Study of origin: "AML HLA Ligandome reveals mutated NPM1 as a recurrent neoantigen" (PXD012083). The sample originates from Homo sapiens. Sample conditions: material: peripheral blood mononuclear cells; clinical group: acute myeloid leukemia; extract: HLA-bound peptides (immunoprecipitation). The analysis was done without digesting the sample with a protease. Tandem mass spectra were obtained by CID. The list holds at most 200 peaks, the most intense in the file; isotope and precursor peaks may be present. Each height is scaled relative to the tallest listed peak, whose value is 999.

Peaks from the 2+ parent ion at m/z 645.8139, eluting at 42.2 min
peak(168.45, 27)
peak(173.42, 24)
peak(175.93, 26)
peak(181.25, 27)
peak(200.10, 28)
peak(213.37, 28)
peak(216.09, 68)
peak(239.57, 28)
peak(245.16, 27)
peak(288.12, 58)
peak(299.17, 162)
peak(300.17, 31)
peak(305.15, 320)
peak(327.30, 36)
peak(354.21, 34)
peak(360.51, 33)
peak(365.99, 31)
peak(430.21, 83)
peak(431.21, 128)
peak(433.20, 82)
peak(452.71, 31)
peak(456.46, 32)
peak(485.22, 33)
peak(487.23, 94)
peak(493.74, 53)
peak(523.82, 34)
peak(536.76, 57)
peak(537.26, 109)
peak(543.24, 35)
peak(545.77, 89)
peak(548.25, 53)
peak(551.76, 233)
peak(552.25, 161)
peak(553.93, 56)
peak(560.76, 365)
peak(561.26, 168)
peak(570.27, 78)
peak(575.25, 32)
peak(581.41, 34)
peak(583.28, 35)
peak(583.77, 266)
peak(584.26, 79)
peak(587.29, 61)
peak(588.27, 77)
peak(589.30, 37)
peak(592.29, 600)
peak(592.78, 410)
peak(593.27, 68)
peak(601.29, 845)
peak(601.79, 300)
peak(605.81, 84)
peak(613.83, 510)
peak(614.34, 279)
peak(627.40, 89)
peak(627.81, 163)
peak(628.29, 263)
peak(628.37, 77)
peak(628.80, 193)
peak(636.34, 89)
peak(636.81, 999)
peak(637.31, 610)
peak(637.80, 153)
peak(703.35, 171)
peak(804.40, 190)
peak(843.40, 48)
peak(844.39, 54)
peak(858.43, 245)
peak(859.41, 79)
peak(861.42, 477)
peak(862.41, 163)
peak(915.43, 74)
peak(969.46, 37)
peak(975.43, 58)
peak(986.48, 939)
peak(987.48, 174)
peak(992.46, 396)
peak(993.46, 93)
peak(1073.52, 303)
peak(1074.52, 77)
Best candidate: GLQMGTNRGASQA
Confidence: confident, 99%
Theoretical neutral mass: 1289.6146 Da
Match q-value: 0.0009
Protein match: Transgelin-2 (TAGLN2, P37802)
Location: 175-187
Taxon: Homo sapiens
Measured neutral mass: 1289.613 Da
Order not fixed by the main ion series: G1-L2
Ion assignments:
y3-NH3+	288.12
b3+	299.17
b3+ isotope	300.17
y3+	305.15
b4+	430.21
y9++	431.21
y5+	433.20
b10-NH3++	485.22
b5+	487.23
b10++	493.74
b11++	537.26
y11-H2O++	551.76
y11-NH3++	552.25
y11++	560.76
y11++ isotope	561.26
b6-H2O+	570.27
b6+	588.27
y6+	589.30
b12-H2O++	592.29
b12-H2O++ isotope	592.78
b12++	601.29
b12++ isotope	601.79
prec-H2O++	636.81
prec-H2O++ isotope	637.31
prec-H2O++ 2nd isotope	637.80
y7+	703.35
y8+	804.40
y9-H2O+	843.40
y9-NH3+	844.39
b8+	858.43
y9+	861.42
y9+ isotope	862.41
b9+	915.43
b10-NH3+	969.46
y10-NH3+	975.43
b10+	986.48
b10+ isotope	987.48
y10+	992.46
y10+ isotope	993.46
b11+	1073.52
b11+ isotope	1074.52